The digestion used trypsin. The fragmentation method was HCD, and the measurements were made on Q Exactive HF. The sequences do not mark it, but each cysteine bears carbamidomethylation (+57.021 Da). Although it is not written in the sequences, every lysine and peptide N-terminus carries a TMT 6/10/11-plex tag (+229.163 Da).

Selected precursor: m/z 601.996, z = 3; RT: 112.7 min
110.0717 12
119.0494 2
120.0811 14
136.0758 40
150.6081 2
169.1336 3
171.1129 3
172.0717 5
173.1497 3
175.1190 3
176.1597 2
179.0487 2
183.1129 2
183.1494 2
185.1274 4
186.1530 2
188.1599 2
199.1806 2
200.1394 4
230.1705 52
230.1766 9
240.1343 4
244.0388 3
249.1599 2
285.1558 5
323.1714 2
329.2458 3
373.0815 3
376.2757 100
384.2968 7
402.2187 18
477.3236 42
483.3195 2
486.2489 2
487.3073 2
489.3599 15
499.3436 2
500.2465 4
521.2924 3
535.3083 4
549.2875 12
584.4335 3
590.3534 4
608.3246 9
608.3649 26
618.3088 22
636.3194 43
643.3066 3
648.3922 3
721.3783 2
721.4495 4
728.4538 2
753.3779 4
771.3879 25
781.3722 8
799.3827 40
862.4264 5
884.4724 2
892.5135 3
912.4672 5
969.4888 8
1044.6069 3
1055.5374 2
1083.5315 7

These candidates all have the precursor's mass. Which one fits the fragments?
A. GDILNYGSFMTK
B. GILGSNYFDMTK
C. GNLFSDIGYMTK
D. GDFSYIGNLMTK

The answer is D, GDFSYIGNLMTK. How many b and y ions does each candidate match? 4 for A, 3 for B, 3 for C and 12 for D.

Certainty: almost certain
Peak annotations: 376.28 y1 | 477.32 y2 | 608.36 y3 | 721.45 y4 | 892.51 y6 | 402.22 b2 | 549.29 b3 | 636.32 b4 | 799.38 b5 | 912.47 b6 | 969.49 b7 | 1083.53 b8 | 590.35 y3-H2O | 618.31 b4-H2O | 781.37 b5-H2O | 521.29 a3 | 608.32 a4 | 771.39 a5 | 884.47 a6 | 1055.54 a8 | 171.11 int(IG) | 172.07 int(GN) | 285.16 int(IGN) | 120.08 Imm-F | 136.08 Imm-Y | 230.17 intact tag